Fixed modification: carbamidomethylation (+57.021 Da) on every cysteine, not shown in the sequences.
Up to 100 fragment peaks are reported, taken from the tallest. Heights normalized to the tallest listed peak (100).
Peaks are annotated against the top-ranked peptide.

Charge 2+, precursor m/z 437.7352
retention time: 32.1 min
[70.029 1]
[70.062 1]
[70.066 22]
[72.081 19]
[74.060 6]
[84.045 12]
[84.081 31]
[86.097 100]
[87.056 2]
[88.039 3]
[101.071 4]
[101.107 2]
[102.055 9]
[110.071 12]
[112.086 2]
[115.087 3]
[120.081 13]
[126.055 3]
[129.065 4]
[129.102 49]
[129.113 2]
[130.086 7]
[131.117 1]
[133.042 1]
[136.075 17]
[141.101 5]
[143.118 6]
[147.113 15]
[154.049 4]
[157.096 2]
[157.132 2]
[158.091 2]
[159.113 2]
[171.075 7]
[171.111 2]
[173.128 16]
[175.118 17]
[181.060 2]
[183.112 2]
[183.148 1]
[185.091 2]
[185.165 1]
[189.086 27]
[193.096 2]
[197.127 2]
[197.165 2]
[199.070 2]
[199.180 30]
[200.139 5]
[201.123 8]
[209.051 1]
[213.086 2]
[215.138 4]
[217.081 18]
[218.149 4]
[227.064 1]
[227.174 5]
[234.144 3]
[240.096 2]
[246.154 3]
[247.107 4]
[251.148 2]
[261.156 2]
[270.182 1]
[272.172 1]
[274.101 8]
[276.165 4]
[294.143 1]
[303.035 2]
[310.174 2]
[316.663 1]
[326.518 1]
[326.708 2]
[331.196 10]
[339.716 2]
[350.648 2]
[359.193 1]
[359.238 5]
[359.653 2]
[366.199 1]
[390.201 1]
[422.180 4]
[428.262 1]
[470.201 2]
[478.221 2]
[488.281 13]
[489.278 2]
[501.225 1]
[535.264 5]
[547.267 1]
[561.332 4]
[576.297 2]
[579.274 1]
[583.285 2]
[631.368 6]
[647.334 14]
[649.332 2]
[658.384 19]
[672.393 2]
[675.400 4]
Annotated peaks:
84.05: immonium E-18
86.10: immonium L/I
102.06: immonium E
112.09: immonium R-17
129.11: immonium R
158.09: y1-17
175.12: y1
189.09: a2
199.07: b2-18
217.08: b2
246.15: y2
274.10: b3
359.24: y3
488.28: y4
658.38: y6
Assignment: SEGIELAR (0.99)
Elemental formula: C36H63N11O14 | Theoretical neutral mass: 873.4556 Da | Precursor error: +0.3 ppm | Share of listed intensity explained: 35% | Bond coverage: 6 of 7 | Protein: NadR/Ttd14 AAA domain-containing protein (100116049, A0A7M7ILT0) | Observed mass: 873.456 Da | Residues the ladder does not order: S1-E2

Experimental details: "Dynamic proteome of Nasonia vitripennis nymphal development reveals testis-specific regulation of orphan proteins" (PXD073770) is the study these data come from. The specimen is from Nasonia vitripennis. Cleaved with trypsin. For these measurements the instrument was Q Exactive HF.